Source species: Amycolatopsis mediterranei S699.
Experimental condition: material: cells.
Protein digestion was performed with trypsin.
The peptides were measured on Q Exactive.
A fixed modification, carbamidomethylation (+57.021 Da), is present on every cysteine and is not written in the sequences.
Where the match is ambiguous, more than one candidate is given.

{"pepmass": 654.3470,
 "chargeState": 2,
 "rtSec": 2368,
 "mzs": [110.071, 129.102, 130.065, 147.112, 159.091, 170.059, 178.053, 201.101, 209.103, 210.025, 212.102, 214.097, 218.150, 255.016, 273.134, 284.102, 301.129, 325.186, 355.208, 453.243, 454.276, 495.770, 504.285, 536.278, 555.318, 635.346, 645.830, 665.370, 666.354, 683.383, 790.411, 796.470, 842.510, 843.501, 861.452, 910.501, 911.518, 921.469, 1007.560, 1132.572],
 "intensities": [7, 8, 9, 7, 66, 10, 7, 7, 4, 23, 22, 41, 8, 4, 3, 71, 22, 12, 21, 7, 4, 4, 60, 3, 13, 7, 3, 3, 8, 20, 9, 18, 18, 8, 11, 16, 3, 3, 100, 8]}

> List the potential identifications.
WNPNIQTVHAK, probability 99%

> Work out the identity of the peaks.
110.071: imm. H
129.102: y1-18
147.112: y1
159.091: imm. W
209.103: internal HA
212.102: internal NP
218.150: y2
273.134: a2
284.102: b2-17
301.129: b2
325.186: internal PNI
355.208: y3
453.243: internal PNIQ
454.276: y4
495.770: y9-17^2
504.285: y9^2
555.318: y5
645.830: precursor-17^2
665.370: y6-18
666.354: y6-17
683.383: y6
796.470: y7
910.501: y8
1007.560: y9

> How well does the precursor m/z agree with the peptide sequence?
The calculated m/z is 654.3464, so the error is +0.9 ppm.

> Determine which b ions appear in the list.
b2.